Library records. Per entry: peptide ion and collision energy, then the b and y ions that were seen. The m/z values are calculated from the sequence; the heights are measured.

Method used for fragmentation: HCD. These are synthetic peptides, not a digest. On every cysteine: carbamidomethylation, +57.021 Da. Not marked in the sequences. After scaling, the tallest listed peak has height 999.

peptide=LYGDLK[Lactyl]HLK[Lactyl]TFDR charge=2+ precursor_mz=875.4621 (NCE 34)
175.119[740] = y1
277.155[127] = b2
290.146[87] = y2
437.214[99] = y3
449.203[239] = b4
494.764[210] = y7^2
538.262[226] = y4
594.822[119] = y8^2
651.364[72] = y9^2
737.388[197] = y11^2
738.378[373] = y5
818.920[183] = y12^2
851.462[497] = y6
899.462[92] = b7
988.521[999] = y7
1188.637[291] = y8
1301.721[78] = y9
1473.770[329] = y11

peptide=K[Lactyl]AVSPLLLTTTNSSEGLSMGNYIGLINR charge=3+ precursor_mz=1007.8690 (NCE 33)
175.119[532] = y1
272.160[360] = b2
289.162[289] = y2
371.229[429] = b3
402.246[304] = y3
458.261[94] = b4
498.310[108] = b9^2
515.330[114] = y4
572.352[707] = y5
668.398[112] = b6
685.436[491] = y6
781.482[426] = b7
848.499[262] = y7
962.542[216] = y8
1019.563[880] = y9
1150.604[454] = y10
1237.636[999] = y11
1350.720[129] = y12
1407.741[290] = y13

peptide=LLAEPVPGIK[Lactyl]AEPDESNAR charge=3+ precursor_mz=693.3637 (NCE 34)
175.119[163] = y1
227.175[221] = b2
246.156[25] = y2
298.213[110] = b3
360.199[23] = y3
394.680[176] = y7^2
427.255[103] = b4
447.231[137] = y4
524.308[34] = b5
576.274[289] = y5
594.778[9] = y10^2
623.376[131] = b6
691.301[134] = y6
694.395[108] = b13^2
728.357[184] = y13^2
777.451[56] = b8
788.353[999] = y7
890.535[79] = b9
917.396[230] = y8
988.433[423] = y9
1090.651[19] = b10
1188.549[141] = y10
1301.633[7] = y11
1358.655[24] = y12
1455.707[95] = y13

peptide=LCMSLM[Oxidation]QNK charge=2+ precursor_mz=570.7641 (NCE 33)
147.113[162] = y1
261.156[193] = y2
389.214[99] = y3
536.250[280] = y4
649.334[200] = y5
736.366[714] = y6
867.406[999] = y7

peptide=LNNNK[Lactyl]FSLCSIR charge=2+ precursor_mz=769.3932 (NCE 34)
175.119[999] = y1
228.134[196] = b2
288.203[211] = y2
342.177[93] = b3
375.235[192] = y3

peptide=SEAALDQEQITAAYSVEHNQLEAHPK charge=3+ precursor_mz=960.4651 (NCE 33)
147.113[61] = y1
217.082[643] = b2
244.166[353] = y2
288.119[999] = b3
359.156[470] = b4
381.224[111] = y3
452.262[90] = y4
472.240[89] = b5
581.304[87] = y5
587.267[27] = b6
694.388[47] = y6
694.849[78] = y12^2
715.326[55] = b7
776.381[89] = y13^2
811.900[54] = y14^2
822.447[52] = y7
844.368[40] = b8
847.418[74] = y15^2
897.942[317] = y16^2
936.490[146] = y8
954.484[150] = y17^2
1018.513[124] = y18^2
1073.549[236] = y9
1083.035[159] = y19^2
1147.064[73] = y20^2
1202.591[193] = y10
1204.578[245] = y21^2
1214.567[33] = b22^2
1261.120[110] = y22^2
1296.638[52] = y23^2
1301.660[97] = y11
1332.157[24] = y24^2
1388.692[230] = y12
1551.755[224] = y13
1622.792[146] = y14
1693.829[122] = y15
1794.877[143] = y16

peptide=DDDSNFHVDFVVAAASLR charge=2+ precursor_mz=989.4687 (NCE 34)
175.119[999] = y1
346.088[180] = b3
588.346[185] = y6
687.415[235] = y7
786.483[212] = y8
831.290[461] = b7
933.552[526] = y9
1048.579[888] = y10
1147.647[930] = y11
1284.706[462] = y12
1291.523[226] = b11

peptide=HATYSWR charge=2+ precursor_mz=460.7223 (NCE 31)
175.119[338] = y1
209.103[999] = b2
310.151[57] = b3
361.198[27] = y2
392.193[10] = y6^2
448.230[62] = y3
473.214[37] = b4
560.246[26] = b5
611.294[144] = y4
712.341[950] = y5
783.378[896] = y6

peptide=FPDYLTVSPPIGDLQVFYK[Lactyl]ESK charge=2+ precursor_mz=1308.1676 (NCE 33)
147.113[123] = y1
234.145[253] = y2
245.128[179] = b2
360.155[999] = b3
363.187[177] = y3
523.219[471] = b4
563.304[634] = y4
636.303[248] = b5
726.367[500] = y5
737.350[209] = b6
798.419[48] = y13^2
836.419[97] = b7
846.946[134] = y14^2
873.435[792] = y6
890.462[57] = y15^2
923.451[85] = b8
972.504[423] = y7
1100.562[222] = y8
1213.646[342] = y9
1328.673[87] = y10
1385.695[282] = y11
1595.832[245] = y13
1692.884[695] = y14
1779.916[187] = y15
1878.985[53] = y16

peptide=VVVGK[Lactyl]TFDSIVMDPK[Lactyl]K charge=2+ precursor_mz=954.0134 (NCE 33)
147.113[38] = y1
199.144[455] = b2
298.213[46] = b3
347.229[100] = y2
355.234[38] = b4
444.282[999] = y3
555.350[27] = b5
559.309[191] = y4
656.398[10] = b6
690.349[184] = y5
789.417[216] = y6
902.502[68] = y7
918.493[20] = b8
989.534[175] = y8
1005.525[8] = b9
1104.561[175] = y9
1251.629[251] = y10
1352.677[374] = y11
1552.793[48] = y12
1609.814[191] = y13
1708.883[58] = y14

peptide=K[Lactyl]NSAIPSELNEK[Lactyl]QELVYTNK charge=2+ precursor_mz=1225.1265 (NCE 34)
147.113[66] = y1
261.156[225] = y2
315.166[999] = b2
362.203[270] = y3
402.198[673] = b3
473.235[808] = b4
525.267[571] = y4
586.320[174] = b5
624.335[120] = y5
994.520[108] = y8
1194.636[109] = y9
1323.679[104] = y10
1863.933[528] = y15